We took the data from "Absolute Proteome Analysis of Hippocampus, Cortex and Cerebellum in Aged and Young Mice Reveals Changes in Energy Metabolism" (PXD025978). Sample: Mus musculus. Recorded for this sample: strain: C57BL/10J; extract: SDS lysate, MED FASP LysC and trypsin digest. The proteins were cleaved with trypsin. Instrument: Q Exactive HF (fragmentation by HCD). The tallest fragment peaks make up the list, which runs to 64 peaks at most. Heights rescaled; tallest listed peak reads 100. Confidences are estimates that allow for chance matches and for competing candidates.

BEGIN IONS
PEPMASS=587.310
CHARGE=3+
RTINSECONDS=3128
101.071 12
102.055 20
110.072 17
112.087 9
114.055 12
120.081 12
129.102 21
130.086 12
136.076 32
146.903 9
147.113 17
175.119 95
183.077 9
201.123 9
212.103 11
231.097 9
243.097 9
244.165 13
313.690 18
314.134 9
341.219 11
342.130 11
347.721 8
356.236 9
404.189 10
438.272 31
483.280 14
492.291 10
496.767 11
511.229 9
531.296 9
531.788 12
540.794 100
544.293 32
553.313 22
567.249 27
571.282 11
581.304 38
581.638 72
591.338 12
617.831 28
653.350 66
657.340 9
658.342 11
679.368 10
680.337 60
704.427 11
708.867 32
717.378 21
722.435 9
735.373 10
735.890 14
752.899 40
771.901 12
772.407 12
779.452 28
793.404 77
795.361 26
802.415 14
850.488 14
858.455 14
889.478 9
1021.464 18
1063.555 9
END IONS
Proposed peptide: EAIRRLPEDLYNDR (confidence 99%)
Chemical formula: C75H122N24O25; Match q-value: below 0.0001; From protein: Cytochrome b-c1 complex subunit 7 (Uqcrb, Q9D855); Residues: 46-59; Protein's organism: Mus musculus; Order not shown by the fragments: A2-R5, P7-E8
Fragment annotation: 102.055 -> a1 | 112.087 -> immonium R-NH3 | 136.076 -> immonium Y | 175.119 -> y1 | 183.077 -> b2-H2O | 313.690 -> b5++ | 342.130 -> PED internal | 404.189 -> y3 | 483.280 -> b8++ | 511.229 -> y8++ | 531.788 -> b9-H2O++ | 540.794 -> b9++ | 544.293 -> y13+++ | 567.249 -> y4 | 581.304 -> p-H2O+++ | 581.638 -> p-NH3+++ | 680.337 -> y5 | 722.435 -> b6-NH3 | 735.890 -> b12++ | 771.901 -> y12-NH3++ | 772.407 -> y12-NH3++ M+1 | 793.404 -> b13++ | 795.361 -> y6 | 1021.464 -> y8 | 1063.555 -> b9-NH3